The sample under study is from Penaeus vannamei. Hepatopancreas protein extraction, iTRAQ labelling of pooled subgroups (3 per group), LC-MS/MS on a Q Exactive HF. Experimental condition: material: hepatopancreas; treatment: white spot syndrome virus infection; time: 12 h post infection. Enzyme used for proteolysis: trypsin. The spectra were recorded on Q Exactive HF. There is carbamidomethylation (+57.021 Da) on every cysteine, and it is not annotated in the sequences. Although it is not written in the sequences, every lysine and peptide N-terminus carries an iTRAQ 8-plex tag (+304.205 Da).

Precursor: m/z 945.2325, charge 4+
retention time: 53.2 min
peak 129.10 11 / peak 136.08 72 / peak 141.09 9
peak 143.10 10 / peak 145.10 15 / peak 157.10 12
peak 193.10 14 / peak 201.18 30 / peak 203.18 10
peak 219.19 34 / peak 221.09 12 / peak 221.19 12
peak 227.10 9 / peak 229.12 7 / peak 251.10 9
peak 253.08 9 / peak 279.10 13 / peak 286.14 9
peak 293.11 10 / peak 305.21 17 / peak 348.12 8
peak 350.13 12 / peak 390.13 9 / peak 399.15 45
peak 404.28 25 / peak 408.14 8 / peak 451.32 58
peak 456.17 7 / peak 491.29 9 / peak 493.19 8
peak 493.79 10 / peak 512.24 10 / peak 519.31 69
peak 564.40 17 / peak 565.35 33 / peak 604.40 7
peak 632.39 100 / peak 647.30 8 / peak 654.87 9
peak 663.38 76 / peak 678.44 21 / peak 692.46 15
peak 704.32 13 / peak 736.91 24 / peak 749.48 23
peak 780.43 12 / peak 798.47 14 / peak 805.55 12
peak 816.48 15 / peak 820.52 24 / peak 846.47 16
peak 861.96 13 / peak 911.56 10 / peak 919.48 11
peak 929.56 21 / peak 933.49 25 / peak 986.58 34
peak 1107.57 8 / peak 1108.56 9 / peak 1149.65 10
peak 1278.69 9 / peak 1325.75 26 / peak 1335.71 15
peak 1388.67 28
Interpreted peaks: {"y1": 451.32, "y2": 564.40, "y3": 692.46, "y4": 805.55, "y9": 1325.75, "y9 2+": 663.38, "y10 2+": 736.91, "y11 2+": 780.43, "y12 2+": 861.96, "y13 2+": 919.48, "b1": 404.28, "b2": 519.31, "b3": 632.39, "b5": 816.48, "b6": 929.56, "b7": 986.58, "b8": 1149.65, "b9": 1278.69, "b10": 1335.71, "y9-NH3 2+": 654.87, "b5-H2O": 798.47, "b6-H2O": 911.56, "a3": 604.40, "internal GV-CO": 129.10, "internal GV": 157.10, "internal GY-CO": 193.10, "internal GY": 221.09, "internal DI": 229.12, "internal YS": 251.10, "internal YD": 279.10, "internal EGV": 286.14, "internal YE": 293.11, "internal GYE": 350.13, "internal EYD-H2O": 390.13, "internal EYD": 408.14, "internal YDVD": 493.19, "internal PSIGYE": 647.30, "Y immonium": 136.08}
Ranking: {"VDIPSIGYEGVEYDVDYSFPGDNHLQIK": "confident"}
Formula: C158[13C]14H257N39[15N]2O54
Mass error: -0.7 ppm
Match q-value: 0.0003
Observed mass: 3776.901 Da
Residues whose order the peaks leave open: P4-S5, V11-V15, P20-H24